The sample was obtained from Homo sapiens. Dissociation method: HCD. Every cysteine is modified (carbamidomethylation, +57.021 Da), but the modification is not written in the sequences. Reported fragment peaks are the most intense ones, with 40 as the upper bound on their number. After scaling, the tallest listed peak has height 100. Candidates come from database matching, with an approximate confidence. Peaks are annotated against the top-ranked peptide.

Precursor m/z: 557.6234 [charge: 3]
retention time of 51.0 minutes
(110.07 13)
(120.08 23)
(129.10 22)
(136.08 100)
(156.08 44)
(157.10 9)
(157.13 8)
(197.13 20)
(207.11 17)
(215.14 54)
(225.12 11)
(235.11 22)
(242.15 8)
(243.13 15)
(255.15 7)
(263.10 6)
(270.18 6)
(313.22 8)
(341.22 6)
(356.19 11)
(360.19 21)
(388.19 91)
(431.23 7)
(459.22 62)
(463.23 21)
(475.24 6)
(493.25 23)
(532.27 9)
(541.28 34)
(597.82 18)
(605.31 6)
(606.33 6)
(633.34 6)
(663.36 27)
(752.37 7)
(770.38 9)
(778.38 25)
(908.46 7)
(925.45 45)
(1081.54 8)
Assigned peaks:
ion	m/z
immonium H	110.07
immonium F	120.08
int. GV-CO	129.10
immonium Y	136.08
y1	156.08
int. GV	157.10
int. YA-CO	207.11
a2	215.14
b2-H2O	225.12
int. YA	235.11
int. ALG	242.15
b2	243.13
y2	255.15
int. FD	263.10
int. LGV	270.18
int. ALGV	341.22
y3	356.19
b3-H2O	388.19
b4-H2O	459.22
y8^2	463.23
y4-H2O	475.24
y4	493.25
y10-H2O^2	532.27
y10^2	541.28
y11^2	597.82
y5	606.33
y12^2	633.34
y6	663.36
y7	778.38
y8	925.45
y10	1081.54
Match: ELYALGVFDGLHTVH
Probability correct: 0.99
PTMs: none; Molecular formula: C78H115N19O22; Calculated monoisotopic mass: 1669.8464 Da; Precursor mass error: +1.2 ppm; Intensity explained: 89%; Cleavages seen: 12 of 14; Organism: Homo sapiens; Precursor neutral mass: 1669.848 Da; Residues the ladder does not order: E1-L2, G6-V7